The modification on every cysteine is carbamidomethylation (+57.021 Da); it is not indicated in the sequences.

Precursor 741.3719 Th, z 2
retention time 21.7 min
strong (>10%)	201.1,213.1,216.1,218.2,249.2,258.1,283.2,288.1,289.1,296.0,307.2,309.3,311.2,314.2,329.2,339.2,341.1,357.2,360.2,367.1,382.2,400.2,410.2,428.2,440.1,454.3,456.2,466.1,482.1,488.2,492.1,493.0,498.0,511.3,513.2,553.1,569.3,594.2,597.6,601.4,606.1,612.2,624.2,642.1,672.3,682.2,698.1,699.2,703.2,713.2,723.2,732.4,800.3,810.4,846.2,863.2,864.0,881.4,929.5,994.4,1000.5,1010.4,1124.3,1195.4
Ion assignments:
218.2	y2
289.1	y3
360.2	y4
488.2	y5
601.4	y6
672.3	y7
800.3	y8
929.5	y9
1000.5	y10
569.3	y11++
698.1	y13++
216.1	b2
482.1	b4
553.1	b5
682.2	b6
810.4	b7
881.4	b8
994.4	b9
201.1	y2-NH3
732.4	parent-H2O++
Interpretation: SQEHAEQAIQAAAK
How sure: high
Formula: C61H100N20O23
Bond coverage: 12 of 13
Source protein: 1-pyrroline-5-carboxylate dehydrogenase 2 (putC, P94391)
Residues: 71-84
Species: Bacillus subtilis
Measured neutral mass: 1480.729 Da

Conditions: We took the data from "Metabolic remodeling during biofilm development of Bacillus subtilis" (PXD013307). Taxon: Bacillus subtilis subsp. subtilis NCIB 3610 = ATCC 6051 = DSM 10. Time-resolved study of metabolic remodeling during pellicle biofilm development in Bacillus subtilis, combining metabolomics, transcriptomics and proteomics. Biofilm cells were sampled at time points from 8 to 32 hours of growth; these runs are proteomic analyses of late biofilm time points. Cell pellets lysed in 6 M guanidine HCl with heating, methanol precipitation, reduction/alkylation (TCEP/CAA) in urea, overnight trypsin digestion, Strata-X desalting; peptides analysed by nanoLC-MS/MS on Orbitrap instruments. Sample conditions: strain: NCIB 3610; material: pellicle biofilm cells; time: 28 h. The proteins underwent trypsin digestion. The technique used to fragment the peptides was HCD. MS2 resolution: low (0.5 m/z tolerance).